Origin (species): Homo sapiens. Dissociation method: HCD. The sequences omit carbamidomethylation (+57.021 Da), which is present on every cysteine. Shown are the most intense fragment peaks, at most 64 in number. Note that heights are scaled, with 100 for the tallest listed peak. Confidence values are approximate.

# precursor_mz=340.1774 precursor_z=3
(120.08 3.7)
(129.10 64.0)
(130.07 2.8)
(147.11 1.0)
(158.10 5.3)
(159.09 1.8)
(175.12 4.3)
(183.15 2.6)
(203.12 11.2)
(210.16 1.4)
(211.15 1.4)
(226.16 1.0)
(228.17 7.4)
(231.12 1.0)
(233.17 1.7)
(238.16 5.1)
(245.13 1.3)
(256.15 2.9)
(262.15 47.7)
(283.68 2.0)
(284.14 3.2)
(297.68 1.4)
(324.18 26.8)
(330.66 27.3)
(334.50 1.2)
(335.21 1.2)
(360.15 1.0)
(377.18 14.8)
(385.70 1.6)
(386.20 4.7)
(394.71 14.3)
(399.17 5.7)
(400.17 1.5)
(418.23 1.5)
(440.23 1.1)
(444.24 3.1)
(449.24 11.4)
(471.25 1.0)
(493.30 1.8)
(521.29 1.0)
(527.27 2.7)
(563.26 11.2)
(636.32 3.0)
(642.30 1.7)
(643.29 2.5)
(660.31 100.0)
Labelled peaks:
y1 175.12
y2 262.15
y3 377.18
y4 563.26
y5 660.31
y5^2+ 330.66
y6^2+ 394.71
y7^2+ 444.24
b2 231.12
y2-NH3 245.13
y3-NH3 360.15
y5-H2O 642.30
y5-NH3 643.29
y6-H2O^2+ 385.70
y6-NH3^2+ 386.20
a2 203.12
precursor-NH3^3+ 334.50
KP internal 226.16
VK internal 228.17
PW-CO internal 256.15
PW internal 284.14
PWD internal 399.17
KPWD internal 527.27
imm W 159.09
Proposed peptide: MVKPWDSR (confidence 99%)
Molecular formula: C45H71N13O12S
Precursor error: +3.7 ppm
Share of listed intensity explained: 66%
Bond coverage: 7 of 7
Protein match: Sialic acid-binding Ig-like lectin 9 (SIGLEC9, Q9Y336)
Location: 440-447
Protein's organism: Homo sapiens
Measured neutral mass: 1017.510 Da
Order taken from the database: none